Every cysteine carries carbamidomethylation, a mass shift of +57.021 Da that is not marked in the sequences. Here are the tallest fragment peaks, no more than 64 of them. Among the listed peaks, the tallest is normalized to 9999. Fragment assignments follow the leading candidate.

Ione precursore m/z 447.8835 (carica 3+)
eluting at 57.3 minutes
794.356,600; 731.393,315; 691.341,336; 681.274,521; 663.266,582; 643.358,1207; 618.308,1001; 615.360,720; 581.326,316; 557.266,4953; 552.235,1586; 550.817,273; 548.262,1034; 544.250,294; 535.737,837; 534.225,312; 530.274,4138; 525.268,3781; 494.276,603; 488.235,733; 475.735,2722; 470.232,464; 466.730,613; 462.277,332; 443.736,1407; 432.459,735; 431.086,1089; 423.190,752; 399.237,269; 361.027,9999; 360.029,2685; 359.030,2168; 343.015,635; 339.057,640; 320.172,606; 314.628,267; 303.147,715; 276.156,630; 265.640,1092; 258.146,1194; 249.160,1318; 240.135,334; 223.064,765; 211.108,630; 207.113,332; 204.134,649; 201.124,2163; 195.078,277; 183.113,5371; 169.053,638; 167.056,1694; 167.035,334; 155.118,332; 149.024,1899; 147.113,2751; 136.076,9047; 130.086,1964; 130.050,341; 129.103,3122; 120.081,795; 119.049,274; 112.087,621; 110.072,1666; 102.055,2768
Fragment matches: y1+ = 147.113; y2+ = 276.156; y3+ = 423.190; y4+ = 552.235; y5+ = 681.274; y6+ = 794.356; y7++ = 475.735; y8++ = 557.266; y1-H2O+ = 129.103; y1-NH3+ = 130.086; y2-H2O+ = 258.146; y4-CH4SO+ = 488.235; y4-H2O+ = 534.225; y5-H2O+ = 663.266; y7-CH4SO++ = 443.736; y7-H2O++ = 466.730; y8-CH4SO++ = 525.268; y8-H2O++ = 548.262; b2-H2O+ = 211.108; b4-H2O+ = 530.274; b4-H2O++ = 265.640; b5-H2O+ = 643.358; a1+ = 102.055; a2+ = 201.124; int YR = 320.172; int RLE = 399.237; immonium R-NH3 = 112.087; immonium Y = 136.076
Top hit: EVYRLEEM[+15.9949]EK
Confidence: 0.99
Modified residues: oxidation on M8
Formula: C57H92N14O21S
Monoisotopic mass: 1340.6282 Da
Bonds covered: 8 of 9
Species: Homo sapiens

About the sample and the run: The sample was taken from Homo sapiens. Conditions of this sample: method: Q Exactive, LC-MS/MS. Digested with trypsin. The spectra were recorded with HCD fragmentation.